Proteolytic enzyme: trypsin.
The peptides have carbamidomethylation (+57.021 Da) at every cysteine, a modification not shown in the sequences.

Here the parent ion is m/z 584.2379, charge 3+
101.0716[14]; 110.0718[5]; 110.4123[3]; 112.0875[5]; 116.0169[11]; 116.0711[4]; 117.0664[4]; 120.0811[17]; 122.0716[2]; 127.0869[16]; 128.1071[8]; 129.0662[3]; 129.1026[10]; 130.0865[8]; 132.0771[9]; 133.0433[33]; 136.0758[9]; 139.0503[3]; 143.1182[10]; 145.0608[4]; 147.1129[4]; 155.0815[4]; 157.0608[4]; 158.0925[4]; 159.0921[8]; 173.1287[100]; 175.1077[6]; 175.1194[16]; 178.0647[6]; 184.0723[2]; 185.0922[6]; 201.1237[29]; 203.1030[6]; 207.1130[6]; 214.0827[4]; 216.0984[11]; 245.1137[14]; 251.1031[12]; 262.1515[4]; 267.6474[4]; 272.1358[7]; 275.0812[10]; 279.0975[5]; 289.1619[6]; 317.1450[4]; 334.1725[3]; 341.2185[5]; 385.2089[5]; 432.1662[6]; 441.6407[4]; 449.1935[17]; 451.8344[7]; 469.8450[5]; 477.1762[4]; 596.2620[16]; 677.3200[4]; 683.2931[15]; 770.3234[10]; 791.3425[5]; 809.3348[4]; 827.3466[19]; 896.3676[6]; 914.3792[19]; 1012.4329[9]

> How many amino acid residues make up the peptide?
15 residues.

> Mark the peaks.
173.13 a2+
133.04 imm. C(cam)
201.12 b2+
827.35 y7+
914.38 y8+
449.19 y3+
120.08 imm. F
596.26 y4+
175.12 y1+
683.29 y5+
216.10 int(TN)
770.32 y6+
275.08 int(NC)
272.14 y2-NH3+
896.37 y8-H2O+
432.17 y3-NH3+
175.11 int(TT-CO)
289.16 y2+
203.10 int(TT)
185.09 int(TT-H2O)
112.09 imm. R-NH3
385.21 b4-H2O+
145.06 int(SG)
809.33 y7-H2O+
117.07 int(SG-CO)
158.09 y1-NH3+
317.15 int(TTN)
477.18 int(TTNC)

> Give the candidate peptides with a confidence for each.
TVTTNCCSGSSFCNR, secure